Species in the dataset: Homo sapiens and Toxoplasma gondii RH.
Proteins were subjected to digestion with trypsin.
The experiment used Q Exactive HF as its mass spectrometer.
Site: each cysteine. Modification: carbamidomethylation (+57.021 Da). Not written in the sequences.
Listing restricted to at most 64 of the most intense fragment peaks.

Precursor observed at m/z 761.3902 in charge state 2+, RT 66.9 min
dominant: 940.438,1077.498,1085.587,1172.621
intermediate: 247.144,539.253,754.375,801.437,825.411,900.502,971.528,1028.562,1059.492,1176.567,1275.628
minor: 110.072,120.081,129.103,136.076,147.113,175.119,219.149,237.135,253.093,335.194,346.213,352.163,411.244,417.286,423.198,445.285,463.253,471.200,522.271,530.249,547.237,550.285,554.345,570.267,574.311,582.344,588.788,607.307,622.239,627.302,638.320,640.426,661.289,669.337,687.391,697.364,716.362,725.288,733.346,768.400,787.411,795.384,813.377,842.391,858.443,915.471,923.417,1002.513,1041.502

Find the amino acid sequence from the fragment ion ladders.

Precursor neutral mass is 1520.766 Da (m/z 761.3902, charge state 2+).

y ladder as read from the C-terminus, with water plus a proton (19.018) as the base:
y1 147.113: +128.095 = K
y3 335.194: +188.081 = a gap that may be G + M, or S + T (this step gives no order)
y4 463.253: +128.059 = Q
y5 550.285: +87.032 = S
y6 607.307: +57.022 = G
y7 754.375: +147.068 = F
y8 825.411: +71.036 = A
y9 940.438: +115.027 = D
y10 1077.498: +137.060 = H
y11 1176.567: +99.069 = V
y12 1275.628: +99.061 = V
Gap from the last y ion to MH+: 246.15 = a gap that may be F + V (this step gives no order)

Starting from a proton (1.007), the b series reads from the N-terminus:
b2 247.144: +246.137 = a gap that may be F + V (this step gives no order)
b3 346.213: +99.069 = V
b4 445.285: +99.072 = V
b5 582.344: +137.059 = H
b6 697.364: +115.020 = D
b7 768.400: +71.036 = A
b8 915.471: +147.071 = F

Together the steps give [gap 246.137]VVHDAFGSQ[gap 188.081]K, with each open stretch written as its mass.

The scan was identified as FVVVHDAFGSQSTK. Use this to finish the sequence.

- FV: calculated 246.137, observed 246.137
- ST: calculated 188.080, observed 188.081
The peptide's calculated mass is 1520.762 Da.

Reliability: very strong
Assignments: 110.07 [imm H], 120.08 [imm F], 129.10 [y1-18], 147.11 [y1], 219.15 [a2], 237.14 [int. VH], 247.14 [b2], 253.09 [int. HD], 335.19 [y3], 346.21 [b3], 352.16 [int. VHD], 417.29 [a4], 423.20 [int. VHDA], 445.29 [b4], 463.25 [y4], 471.20 [int. HDAF], 530.25 [y10-18^2], 539.25 [y10^2], 550.29 [y5], 554.35 [a5], 582.34 [b5], 588.79 [y11^2], 607.31 [y6], 638.32 [y12^2], 697.36 [b6], 754.38 [y7], 768.40 [b7], 825.41 [y8], 915.47 [b8], 923.42 [y9-17], 940.44 [y9], 1059.49 [y10-18], 1077.50 [y10], 1176.57 [y11], 1275.63 [y12]
Likely interfering peptide: DAYSGGAVNLYHVR [z=2] - 175.12 [y1], 411.24 [y3], 574.31 [y4], 687.39 [y5], 801.44 [y6], 900.50 [y7], 1028.56 [y9], 1085.59 [y10], 1172.62 [y11]